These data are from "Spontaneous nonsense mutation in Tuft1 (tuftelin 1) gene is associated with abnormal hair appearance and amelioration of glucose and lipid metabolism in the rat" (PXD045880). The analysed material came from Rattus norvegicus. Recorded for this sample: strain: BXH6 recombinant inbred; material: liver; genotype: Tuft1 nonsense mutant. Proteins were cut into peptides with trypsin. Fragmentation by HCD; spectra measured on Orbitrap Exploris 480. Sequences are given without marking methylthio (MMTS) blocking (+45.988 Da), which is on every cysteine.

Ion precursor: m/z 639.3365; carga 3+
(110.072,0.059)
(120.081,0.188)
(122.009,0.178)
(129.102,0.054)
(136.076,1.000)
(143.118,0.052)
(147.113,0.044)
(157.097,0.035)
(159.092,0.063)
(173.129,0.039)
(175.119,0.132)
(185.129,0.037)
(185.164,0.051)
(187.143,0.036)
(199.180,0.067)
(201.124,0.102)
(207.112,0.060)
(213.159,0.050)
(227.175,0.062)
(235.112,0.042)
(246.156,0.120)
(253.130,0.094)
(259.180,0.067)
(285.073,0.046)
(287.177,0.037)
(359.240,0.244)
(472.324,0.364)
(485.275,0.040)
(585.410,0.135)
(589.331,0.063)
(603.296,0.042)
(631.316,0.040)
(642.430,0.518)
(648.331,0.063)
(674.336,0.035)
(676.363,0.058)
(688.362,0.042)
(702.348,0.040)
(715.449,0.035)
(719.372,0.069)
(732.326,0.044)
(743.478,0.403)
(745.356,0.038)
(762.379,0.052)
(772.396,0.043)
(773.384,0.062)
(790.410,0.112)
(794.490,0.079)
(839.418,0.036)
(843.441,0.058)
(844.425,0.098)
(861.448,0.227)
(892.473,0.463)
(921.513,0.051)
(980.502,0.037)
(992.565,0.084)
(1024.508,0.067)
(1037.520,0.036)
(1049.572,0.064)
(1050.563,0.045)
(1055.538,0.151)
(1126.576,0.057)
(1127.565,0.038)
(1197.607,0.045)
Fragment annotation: 175.12 = y1+ +R, 246.16 = y2+ +A, 359.24 = y3+ +L, 472.32 = y4+ +L, 585.41 = y5+ +L, 642.43 = y6+ +G, 743.48 = y7+ +T, 892.47 = y8+ +C, 1055.54 = y9+ +Y, 1126.58 = y10+ +A, 1197.61 = y11+ +A, 773.38 = y14++ +NYA, 157.10 = b2+ +VG, 485.28 = b5+ +LTN, 648.33 = b6+ +Y, 719.37 = b7+ +A, 790.41 = b8+ +A, 861.45 = b9+ +A, 1024.51 = b10+ +Y, 1037.52 = y9-H2O+, 702.35 = b7-NH3+, 772.40 = b8-H2O+, 843.44 = b9-H2O+, 844.43 = b9-NH3+, 129.10 = a2+, 185.13 = int(LA), 199.18 = int(LL-CO), 227.18 = int(LL), 136.08 = imm Y
Peptide call: VGLTNYAAAYCTGLLLAR (strong)
Formula: C85H138N22O24S2; Error: +9.4 ppm; Explained intensity: 70%; Cleavages seen: 15 of 17; Residues the ladder does not order: V1-G2, L3-T4